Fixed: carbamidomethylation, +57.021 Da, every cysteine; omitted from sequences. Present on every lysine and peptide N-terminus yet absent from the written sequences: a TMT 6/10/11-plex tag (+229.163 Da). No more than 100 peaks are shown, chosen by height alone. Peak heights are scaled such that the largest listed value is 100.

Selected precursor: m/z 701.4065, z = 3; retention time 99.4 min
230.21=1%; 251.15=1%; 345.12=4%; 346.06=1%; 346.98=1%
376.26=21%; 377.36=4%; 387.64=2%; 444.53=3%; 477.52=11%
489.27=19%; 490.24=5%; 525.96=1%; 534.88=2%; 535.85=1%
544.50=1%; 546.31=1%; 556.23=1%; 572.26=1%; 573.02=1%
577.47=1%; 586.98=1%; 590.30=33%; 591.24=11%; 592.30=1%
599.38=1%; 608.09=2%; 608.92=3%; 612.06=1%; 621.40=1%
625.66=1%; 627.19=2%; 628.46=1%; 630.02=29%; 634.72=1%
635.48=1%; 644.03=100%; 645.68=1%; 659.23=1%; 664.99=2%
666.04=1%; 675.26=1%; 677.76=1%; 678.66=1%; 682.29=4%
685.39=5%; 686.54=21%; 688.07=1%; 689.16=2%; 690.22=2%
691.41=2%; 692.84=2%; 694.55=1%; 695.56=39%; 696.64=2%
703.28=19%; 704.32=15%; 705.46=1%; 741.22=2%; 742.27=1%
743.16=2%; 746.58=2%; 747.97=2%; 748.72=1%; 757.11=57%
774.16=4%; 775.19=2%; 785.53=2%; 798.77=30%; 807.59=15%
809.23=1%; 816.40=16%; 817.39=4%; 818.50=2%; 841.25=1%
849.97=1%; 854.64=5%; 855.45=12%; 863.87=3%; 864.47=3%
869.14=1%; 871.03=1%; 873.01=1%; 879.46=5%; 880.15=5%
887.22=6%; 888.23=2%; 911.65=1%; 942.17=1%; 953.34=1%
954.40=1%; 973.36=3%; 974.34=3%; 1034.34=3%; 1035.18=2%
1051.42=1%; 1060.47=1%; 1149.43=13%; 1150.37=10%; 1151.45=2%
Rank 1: DPNAFLFDHLLTLK (confidence 0.99)
PTMs: only the fixed ones; Molecular formula: C94[13C]8H158N20[15N]2O25; Precursor mass error: -0.0 ppm; Intensity explained: 69%; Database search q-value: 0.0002; Protein's organism: Mus musculus; Precursor neutral mass: 2101.198 Da
Fragment matches:
- b1, 345.12
- y1, 376.26
- y1 isotope, 377.36
- y6++, 477.52
- y2, 489.27
- y2 isotope, 490.24
- y7++, 534.88
- y3, 590.30
- y3 isotope, 591.24
- b4, 627.19
- b9++, 644.03
- y9++, 664.99
- y4-H2O, 685.39
- precursor-H2O+++, 695.56
- b11++, 757.11
- b12-NH3++ or b12-H2O++, 798.77
- b12++, 807.59
- y5, 816.40
- y5 isotope, 817.39
- b13-NH3++ or b13-H2O++, 855.45
- b13++, 863.87
- y13++, 879.46
- b6, 887.22
- b6 isotope, 888.23
- b7, 1034.34
- b7 isotope, 1035.18
- b8, 1149.43
- b8 isotope, 1150.37

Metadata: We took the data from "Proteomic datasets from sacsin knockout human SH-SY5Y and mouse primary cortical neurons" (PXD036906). Species: Mus musculus. The digesting enzyme was trypsin. Fragmentation technique: CID. Low-resolution MS/MS; allow 0.5 m/z on fragment masses.